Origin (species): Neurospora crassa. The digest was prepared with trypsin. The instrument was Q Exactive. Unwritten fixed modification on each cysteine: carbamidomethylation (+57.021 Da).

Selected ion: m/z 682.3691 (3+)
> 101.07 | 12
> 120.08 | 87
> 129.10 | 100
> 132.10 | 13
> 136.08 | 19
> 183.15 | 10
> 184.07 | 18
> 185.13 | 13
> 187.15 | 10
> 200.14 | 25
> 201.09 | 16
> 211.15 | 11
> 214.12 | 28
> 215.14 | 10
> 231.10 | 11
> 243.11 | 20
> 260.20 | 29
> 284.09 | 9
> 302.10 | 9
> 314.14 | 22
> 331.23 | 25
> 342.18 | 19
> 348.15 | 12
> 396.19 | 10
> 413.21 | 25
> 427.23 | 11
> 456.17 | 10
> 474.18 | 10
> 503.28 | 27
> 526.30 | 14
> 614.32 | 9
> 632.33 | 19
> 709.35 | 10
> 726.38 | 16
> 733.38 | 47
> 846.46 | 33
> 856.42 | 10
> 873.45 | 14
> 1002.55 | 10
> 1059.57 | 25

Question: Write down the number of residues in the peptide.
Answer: Peptide length = 20 residues.

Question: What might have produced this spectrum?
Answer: VNQAIAEFLGGVLTEGDAKL
How sure: 99%

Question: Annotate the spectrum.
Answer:
F immonium: 120.08
y7: 733.38
y8: 846.46
y2: 260.20
b2: 214.12
y5: 503.28
y3: 331.23
b4: 413.21
AK internal: 200.14
y11: 1059.57
NQA internal: 314.14
NQ internal: 243.11
y6: 632.33
b3: 342.18
b7: 726.38
AE internal: 201.09
b8: 873.45
b5: 526.30
AI internal: 185.13
y1: 132.10
Q immonium: 101.07
AEF internal: 348.15
NQAI internal: 427.23
TE internal: 231.10
LT internal: 215.14
y10: 1002.55
b4-NH3: 396.19
b7-NH3: 709.35
b8-NH3: 856.42
LT-CO internal: 187.15
EGD-H2O internal: 284.09
EGD internal: 302.10
y6-H2O: 614.32

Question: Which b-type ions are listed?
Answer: b2, b3, b4, b5, b7 and b8.

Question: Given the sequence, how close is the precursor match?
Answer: With a calculated m/z of 682.3686, the error comes to +0.7 ppm.